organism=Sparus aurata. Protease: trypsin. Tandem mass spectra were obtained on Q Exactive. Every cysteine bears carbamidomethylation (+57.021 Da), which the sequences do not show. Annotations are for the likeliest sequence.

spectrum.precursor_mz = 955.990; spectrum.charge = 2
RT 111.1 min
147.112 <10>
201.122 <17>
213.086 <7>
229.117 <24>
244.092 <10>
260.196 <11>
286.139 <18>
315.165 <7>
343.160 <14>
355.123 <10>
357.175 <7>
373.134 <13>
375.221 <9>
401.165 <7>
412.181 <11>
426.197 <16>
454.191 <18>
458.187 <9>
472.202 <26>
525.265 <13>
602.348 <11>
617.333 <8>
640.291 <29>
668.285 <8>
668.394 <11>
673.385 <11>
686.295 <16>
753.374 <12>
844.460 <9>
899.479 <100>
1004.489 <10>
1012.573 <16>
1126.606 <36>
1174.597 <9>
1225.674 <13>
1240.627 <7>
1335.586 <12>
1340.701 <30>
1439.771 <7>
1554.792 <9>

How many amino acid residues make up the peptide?
18 residues in total.

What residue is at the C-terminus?
That is lysine (K).

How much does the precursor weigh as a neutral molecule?
(m/z − 1.00728) × 2 = 1909.965 Da.

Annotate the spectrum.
{"y8": 899.479, "y10": 1126.606, "y12": 1340.701, "int. PEANID": 640.291, "b5": 472.202, "b2": 229.117, "b5-H2O": 454.191, "b3": 286.139, "a2": 201.122, "b7": 686.295, "int. NID": 343.160, "int. PEANI": 525.265, "y11": 1225.674, "int. EGAD": 373.134, "y5": 602.348, "int. PEAN": 412.181, "y6": 673.385, "y2": 260.196, "y1": 147.112, "int. GAD": 244.092, "y3": 375.221, "y14": 1554.792, "b7-H2O": 668.285, "int. ADVD": 401.165, "b4": 357.175, "y13": 1439.771}

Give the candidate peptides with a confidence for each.
VEGADVDVNLPEANIDIK
Estimated probability: 0.99

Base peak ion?
The annotation at m/z 899.479 is y8, which stands for the last 8 residues (PEANIDIK), charge 1+.